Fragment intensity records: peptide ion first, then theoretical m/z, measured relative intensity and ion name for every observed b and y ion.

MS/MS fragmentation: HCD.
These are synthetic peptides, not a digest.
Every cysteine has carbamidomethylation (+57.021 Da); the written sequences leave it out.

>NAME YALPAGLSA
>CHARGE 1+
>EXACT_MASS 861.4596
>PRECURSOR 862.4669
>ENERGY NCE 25
Ion m/z,I(rel),annotation
177.09,0.01,y2
235.11,0.03,b2
290.17,0.01,y3
347.19,0.01,y4
348.19,0.03,b3
418.23,0.01,y5
445.24,0.02,b4
515.28,1.00,y6
516.28,0.05,b5
573.30,0.18,b6
628.37,0.16,y7
686.39,0.23,b7
699.40,0.01,y8
773.42,0.06,b8
$$$$

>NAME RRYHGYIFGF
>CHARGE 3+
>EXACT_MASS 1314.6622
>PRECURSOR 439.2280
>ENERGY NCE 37
Ion m/z,I(rel),annotation
157.11,0.01,b2^2+
166.09,0.88,y1
223.11,0.34,y2
307.17,0.08,b4^2+
313.21,0.02,b2
335.68,0.34,b5^2+
370.18,0.01,y3
417.21,1.00,b6^2+
473.75,0.32,b7^2+
476.27,0.01,b3
547.29,0.07,b8^2+
575.80,0.04,b9^2+
613.33,0.01,b4
670.35,0.05,b5
833.42,0.09,b6
946.50,0.02,b7
$$$$

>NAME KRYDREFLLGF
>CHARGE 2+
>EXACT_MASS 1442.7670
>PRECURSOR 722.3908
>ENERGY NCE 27
Ion m/z,I(rel),annotation
166.09,0.34,y1
223.11,0.23,y2
285.20,0.20,b2
336.19,0.13,y3
360.20,0.09,b5^2+
424.72,0.17,b6^2+
498.26,0.22,b7^2+
498.76,0.06,y8^2+
554.80,0.41,b8^2+
563.29,1.00,b4
611.34,0.67,b9^2+
639.85,0.61,b10^2+
658.34,0.65,y10^2+
719.39,0.13,b5
848.44,0.06,b6
881.49,0.89,y7
996.51,0.09,y8
1159.58,0.43,y9
$$$$

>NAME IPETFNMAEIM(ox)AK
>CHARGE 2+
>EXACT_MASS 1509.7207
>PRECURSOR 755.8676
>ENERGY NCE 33
Ion m/z,I(rel),annotation
147.11,0.17,y1
211.14,0.36,b2
218.15,0.31,y2
340.19,0.21,b3
365.19,0.50,y3
441.23,0.13,b4
478.27,0.39,y4
588.30,0.03,b5
607.31,0.30,y5
678.35,0.61,y6
699.33,1.00,y12^2+
702.35,0.08,b6
809.39,0.32,y7
833.39,0.05,b7
904.42,0.05,b8
923.43,0.48,y8
1033.47,0.18,b9
1070.50,0.32,y9
1146.55,0.03,b10
1171.55,0.53,y10
1300.59,0.27,y11
1397.64,0.11,y12
$$$$

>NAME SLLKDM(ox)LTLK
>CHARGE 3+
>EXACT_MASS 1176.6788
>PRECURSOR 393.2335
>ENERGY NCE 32
Ion m/z,I(rel),annotation
147.11,0.84,y1
201.12,0.45,b2
260.20,0.35,y2
361.24,0.33,y3
432.75,0.76,y7^2+
474.33,0.17,y4
489.29,0.42,y8^2+
621.36,0.15,y5
736.39,1.00,y6
864.49,0.27,y7
$$$$

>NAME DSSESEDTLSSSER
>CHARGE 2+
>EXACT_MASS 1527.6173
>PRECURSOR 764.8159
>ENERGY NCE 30
Ion m/z,I(rel),annotation
175.12,0.12,y1
203.07,0.15,b2
290.10,0.05,b3
304.16,0.05,y2
391.19,0.11,y3
419.14,0.09,b4
478.23,0.32,y4
506.17,0.04,b5
565.26,0.74,y5
635.22,0.03,b6
678.34,0.36,y6
779.39,0.39,y7
851.29,0.07,b8
894.42,0.70,y8
1023.46,0.46,y9
1110.49,1.00,y10
1239.53,0.15,y11
1326.57,0.09,y12
$$$$